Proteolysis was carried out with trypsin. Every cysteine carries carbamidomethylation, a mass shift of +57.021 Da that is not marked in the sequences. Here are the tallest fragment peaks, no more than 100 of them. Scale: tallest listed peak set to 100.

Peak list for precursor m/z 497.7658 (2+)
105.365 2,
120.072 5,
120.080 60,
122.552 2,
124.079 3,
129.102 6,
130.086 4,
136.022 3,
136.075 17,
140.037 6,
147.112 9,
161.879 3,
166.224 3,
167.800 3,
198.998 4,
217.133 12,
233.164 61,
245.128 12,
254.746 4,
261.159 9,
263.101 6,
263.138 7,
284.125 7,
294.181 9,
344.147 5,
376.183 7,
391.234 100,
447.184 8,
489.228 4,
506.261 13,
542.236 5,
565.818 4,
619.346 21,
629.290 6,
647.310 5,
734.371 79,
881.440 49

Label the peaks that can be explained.
120.08: immonium F, 129.10: y1-H2O, 130.09: y1-NH3, 147.11: y1, 217.13: int PF-CO, 233.16: a2, 245.13: int PF, 261.16: b2, 263.10: int FD, 294.18: y2, 344.15: int DLD, 376.18: b3, 391.23: y3, 506.26: y4, 619.35: y5, 734.37: y6, 881.44: y7

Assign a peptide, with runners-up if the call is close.
LFDLDPFK (very strong, 99%)

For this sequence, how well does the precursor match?
By calculation the m/z is 497.7658, which means an error of -0.1 ppm.

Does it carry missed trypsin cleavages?
Missed cleavages: none.